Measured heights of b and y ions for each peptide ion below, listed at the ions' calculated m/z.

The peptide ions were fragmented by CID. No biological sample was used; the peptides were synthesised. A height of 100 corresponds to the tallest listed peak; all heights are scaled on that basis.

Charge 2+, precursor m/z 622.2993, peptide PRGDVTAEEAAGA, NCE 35
218.114[5%] = y3
254.161[2%] = b2
289.151[6%] = y4
311.183[2%] = b3
413.706[4%] = b8++
418.193[4%] = y5
426.210[6%] = b4
478.228[20%] = b9++
513.746[100%] = b10++
525.278[17%] = b5
547.236[7%] = y6
549.265[82%] = b11++
573.773[10%] = y12++
577.775[52%] = b12++
626.326[2%] = b6
697.363[12%] = b7
719.321[3%] = y8
826.405[15%] = b8
955.448[16%] = b9
990.437[2%] = y11
1026.485[24%] = b10
1097.522[5%] = b11

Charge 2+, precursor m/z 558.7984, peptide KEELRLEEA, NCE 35
219.098[2%] = y2
258.145[4%] = b2
309.166[1%] = y5++
328.690[1%] = b5++
385.232[2%] = b6++
387.187[5%] = b3
449.753[23%] = b7++
461.224[2%] = y4
494.751[2%] = y8++
500.271[15%] = b4
514.275[82%] = b8++
617.325[11%] = y5
656.373[8%] = b5
730.409[32%] = y6
769.457[6%] = b6
859.452[61%] = y7
898.499[15%] = b7
988.495[100%] = y8
1027.542[1%] = b8

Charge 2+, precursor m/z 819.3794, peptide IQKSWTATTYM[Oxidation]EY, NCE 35
242.150[8%] = b2
311.124[12%] = y2
370.245[8%] = b3
372.706[2%] = b6++
457.277[16%] = b4
458.159[51%] = y3
458.748[10%] = b8++
509.272[2%] = b9++
590.803[10%] = b10++
621.222[33%] = y4
643.356[53%] = b5
664.321[16%] = b11++
698.808[12%] = y11++
722.270[67%] = y5
728.842[47%] = b12++
744.404[82%] = b6
762.837[22%] = y12++
823.318[2%] = y6
894.355[61%] = y7
916.489[100%] = b8
995.403[67%] = y8
1017.536[41%] = b9
1180.600[41%] = b10
1181.482[41%] = y9
1268.514[31%] = y10
1327.635[33%] = b11
1396.609[37%] = y11
1456.678[2%] = b12

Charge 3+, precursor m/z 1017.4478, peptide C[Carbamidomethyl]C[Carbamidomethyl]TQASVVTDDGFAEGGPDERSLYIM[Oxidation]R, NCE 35
321.069[4%] = b2
422.116[3%] = b3
542.284[9%] = y8++
550.175[4%] = b4
598.302[1%] = y4
621.212[8%] = b5
648.324[1%] = y10++
676.835[1%] = y11++
705.346[13%] = y12++
708.244[2%] = b6
769.867[5%] = y13++
798.418[2%] = y6
805.386[10%] = y14++
807.312[5%] = b7
878.920[5%] = y15++
906.381[6%] = b8
907.431[35%] = y16++
954.519[3%] = y7
964.944[12%] = y17++
1072.981[66%] = y19++
1083.562[6%] = y8
1122.455[100%] = b10
1126.963[2%] = b21++
1172.050[37%] = y21++
1198.589[2%] = y9
1215.566[99%] = y22++
1237.482[4%] = b11
1251.084[69%] = y23++
1294.504[1%] = b12
1315.114[25%] = y24++
1365.637[65%] = y25++
1409.684[2%] = y12
1438.612[1%] = b26++
1441.572[1%] = b13
1445.653[2%] = y26++
1512.609[1%] = b14
1641.652[2%] = b15
1967.775[2%] = b19

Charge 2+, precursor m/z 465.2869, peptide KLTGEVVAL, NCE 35
132.102[3%] = y1
200.631[1%] = b4++
203.139[49%] = y2
242.186[4%] = b2
302.207[7%] = y3
343.234[7%] = b3
364.221[9%] = b7++
399.740[60%] = b8++
400.255[25%] = b4
401.276[18%] = y4
529.298[21%] = b5
530.318[6%] = y5
587.340[4%] = y6
628.366[15%] = b6
688.388[6%] = y7
727.435[100%] = b7
798.472[72%] = b8

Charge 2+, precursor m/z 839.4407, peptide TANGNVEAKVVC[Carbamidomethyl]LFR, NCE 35
322.187[4%] = y2
344.156[11%] = b4
435.271[10%] = y3
443.225[2%] = b9++
458.199[5%] = b5
461.271[2%] = y7++
492.759[3%] = b10++
496.789[5%] = y8++
557.268[7%] = b6
561.310[2%] = y9++
595.302[41%] = y4
610.845[6%] = y10++
622.309[2%] = b12++
667.866[34%] = y11++
678.851[2%] = b13++
686.310[6%] = b7
694.370[62%] = y5
696.377[35%] = y12++
752.385[3%] = b14++
753.398[87%] = y13++
757.348[8%] = b8
788.917[9%] = y14++
793.439[84%] = y6
885.442[7%] = b9
921.534[45%] = y7
984.511[24%] = b10
992.571[63%] = y8
1083.579[18%] = b11
1121.614[100%] = y9
1220.682[28%] = y10
1243.610[3%] = b12
1334.725[28%] = y11
1356.694[4%] = b13
1391.746[7%] = y12
1503.762[7%] = b14
1505.789[4%] = y13

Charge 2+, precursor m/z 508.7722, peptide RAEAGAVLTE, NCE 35
148.060[4%] = y1
228.146[2%] = b2
249.108[55%] = y2
328.180[2%] = b7++
357.188[4%] = b3
362.192[28%] = y3
384.722[18%] = b8++
428.225[15%] = b4
435.246[93%] = b9++
461.261[15%] = y4
485.247[8%] = b5
532.298[2%] = y5
556.284[15%] = b6
589.319[2%] = y6
655.352[57%] = b7
660.356[6%] = y7
768.436[100%] = b8
789.399[10%] = y8
869.484[37%] = b9

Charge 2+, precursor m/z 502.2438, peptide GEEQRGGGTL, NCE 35
187.071[36%] = b2
233.150[17%] = y2
290.171[6%] = y3
316.114[14%] = b3
329.151[9%] = b6++
347.193[1%] = y4
386.173[20%] = b8++
404.214[27%] = y5
409.212[61%] = y8++
436.696[100%] = b9++
444.173[8%] = b4
473.733[3%] = y9++
560.315[39%] = y6
600.274[57%] = b5
657.295[12%] = b6
688.374[45%] = y7
714.317[27%] = b7
771.338[30%] = b8
817.416[50%] = y8
872.386[37%] = b9

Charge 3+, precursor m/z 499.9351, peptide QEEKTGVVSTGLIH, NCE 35
156.077[30%] = y1
258.108[6%] = b2
269.161[8%] = y2
270.661[4%] = y5++
314.177[13%] = y6++
337.161[2%] = b6++
363.711[21%] = y7++
382.245[9%] = y3
386.695[11%] = b7++
387.151[4%] = b3
413.245[30%] = y8++
436.230[26%] = b8++
439.266[49%] = y4
441.756[8%] = y9++
479.746[51%] = b9++
492.280[4%] = y10++
515.246[4%] = b4
530.269[8%] = b10++
540.314[43%] = y5
556.327[36%] = y11++
558.780[8%] = b11++
615.322[60%] = b12++
616.294[25%] = b5
620.848[25%] = y12++
627.346[100%] = y6
671.864[32%] = b13++
673.315[9%] = b6
685.370[8%] = y13++
726.414[26%] = y7
772.384[9%] = b7
871.452[6%] = b8

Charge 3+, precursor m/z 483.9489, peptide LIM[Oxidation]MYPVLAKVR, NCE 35
175.119[2%] = y1
201.645[1%] = y3++
227.175[11%] = b2
274.187[1%] = y2
293.705[1%] = y5++
374.211[5%] = b3
391.766[10%] = y7++
402.282[2%] = y3
473.319[13%] = y4
505.251[2%] = b4
538.818[26%] = y9++
586.404[5%] = y5
612.336[100%] = y10++
668.315[3%] = b5
668.878[17%] = y11++
685.472[2%] = y6
782.525[8%] = y7
864.436[1%] = b7
945.588[1%] = y8

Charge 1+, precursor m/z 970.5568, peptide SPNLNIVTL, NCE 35
332.218[4%] = y3
412.219[8%] = b4
526.262[15%] = b5
559.345[4%] = y5
639.346[74%] = b6
738.414[100%] = b7
786.472[8%] = y7
839.462[85%] = b8

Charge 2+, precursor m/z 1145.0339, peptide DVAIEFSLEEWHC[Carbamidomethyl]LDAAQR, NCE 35
374.215[4%] = y3
399.224[3%] = b4
445.252[44%] = y4
528.266[8%] = b5
560.279[14%] = y5
643.291[3%] = y10++
673.363[8%] = y6
675.335[8%] = b6
728.841[6%] = b12++
762.367[6%] = b7
764.354[6%] = y12++
807.870[21%] = y13++
808.856[3%] = b13++
833.393[55%] = y7
865.398[30%] = b14++
875.451[6%] = b8
881.404[24%] = y14++
945.926[24%] = y15++
958.430[8%] = b16++
970.452[86%] = y8
993.949[14%] = b17++
1002.468[38%] = y16++
1004.494[6%] = b9
1037.986[100%] = y17++
1057.978[10%] = b18++
1087.520[46%] = y18++
1133.536[14%] = b10
1156.532[46%] = y9
1285.574[48%] = y10
1319.615[8%] = b11
1414.617[62%] = y11
1456.674[21%] = b12
1527.701[24%] = y12
1614.733[27%] = y13
1616.705[11%] = b13
1729.789[21%] = b14
1761.801[15%] = y14
1844.816[46%] = b15
1890.844[11%] = y15
1915.853[7%] = b16
1986.890[4%] = b17